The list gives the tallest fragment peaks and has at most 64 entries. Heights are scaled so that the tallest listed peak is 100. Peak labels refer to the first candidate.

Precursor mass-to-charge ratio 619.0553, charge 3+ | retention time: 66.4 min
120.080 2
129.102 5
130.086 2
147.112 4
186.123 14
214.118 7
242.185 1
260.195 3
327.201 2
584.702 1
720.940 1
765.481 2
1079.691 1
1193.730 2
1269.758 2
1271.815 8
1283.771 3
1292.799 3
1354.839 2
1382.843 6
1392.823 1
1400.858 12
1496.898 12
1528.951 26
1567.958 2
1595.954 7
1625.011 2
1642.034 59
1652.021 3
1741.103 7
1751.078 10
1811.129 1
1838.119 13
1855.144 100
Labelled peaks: y1 +K 147.112, y2 +I 260.195, y11 1271.815, y12 +E 1400.858, y13 +K 1528.951, y14 +L 1642.034, y15 +V 1741.103, b2 +NV 214.118, b3 +L 327.201, b9 1079.691, b10 +N 1193.730, b11 +V 1292.799, b13 +FG 1496.898, b14 +V 1595.954, y1-H2O 129.102, y1-NH3 130.086, y2-H2O 242.185, y12-H2O 1382.843, y14-NH3 1625.011, a2 186.123, a14 1567.958, prec 1855.144, imm(F) 120.080
Candidates:
#1 NVLKEIRILNVFGVIK (0.99)
Modified residues: none | Formula: C87H151N23O21 | Monoisotopic mass: 1854.1455 Da | Mass error: -0.8 ppm | Intensity explained: 88% | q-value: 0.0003 | Observed mass: 1854.144 Da | Residues the ladder does not order: I6-L9, F12-G13

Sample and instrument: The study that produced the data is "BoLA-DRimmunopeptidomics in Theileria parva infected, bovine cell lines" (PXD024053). The sample is from Bos taurus. Proteolytic digestion was not part of the sample preparation.